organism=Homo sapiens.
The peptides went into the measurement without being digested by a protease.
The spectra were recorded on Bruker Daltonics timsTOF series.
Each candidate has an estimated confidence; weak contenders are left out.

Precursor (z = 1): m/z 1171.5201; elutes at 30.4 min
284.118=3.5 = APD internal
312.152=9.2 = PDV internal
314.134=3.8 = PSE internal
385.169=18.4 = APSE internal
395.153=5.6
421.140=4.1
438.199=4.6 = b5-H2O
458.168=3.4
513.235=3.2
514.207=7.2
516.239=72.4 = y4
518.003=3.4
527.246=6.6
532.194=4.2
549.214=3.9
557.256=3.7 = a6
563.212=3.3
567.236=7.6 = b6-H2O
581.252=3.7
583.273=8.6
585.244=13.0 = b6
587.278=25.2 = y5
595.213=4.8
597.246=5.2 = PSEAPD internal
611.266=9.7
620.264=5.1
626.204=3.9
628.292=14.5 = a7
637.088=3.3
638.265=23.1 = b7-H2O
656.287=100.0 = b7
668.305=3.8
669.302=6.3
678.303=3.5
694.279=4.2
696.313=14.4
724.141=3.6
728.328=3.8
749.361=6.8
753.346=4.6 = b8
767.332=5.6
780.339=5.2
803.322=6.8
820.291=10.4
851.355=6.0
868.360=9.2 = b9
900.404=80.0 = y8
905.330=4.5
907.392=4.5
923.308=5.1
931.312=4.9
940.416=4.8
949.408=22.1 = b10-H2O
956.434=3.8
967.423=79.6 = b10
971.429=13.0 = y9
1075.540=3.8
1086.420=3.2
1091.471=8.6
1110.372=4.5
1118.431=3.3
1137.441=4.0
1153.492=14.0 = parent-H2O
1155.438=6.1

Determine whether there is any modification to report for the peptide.
No, none to report.

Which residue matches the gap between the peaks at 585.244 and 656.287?
The separation is 71.043, consistent with alanine (A) at residue mass 71.037.

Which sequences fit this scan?
EAAPSEAPDVW [99%]

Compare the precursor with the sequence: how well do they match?
-5.5 ppm, based on a calculated m/z of 1171.5266.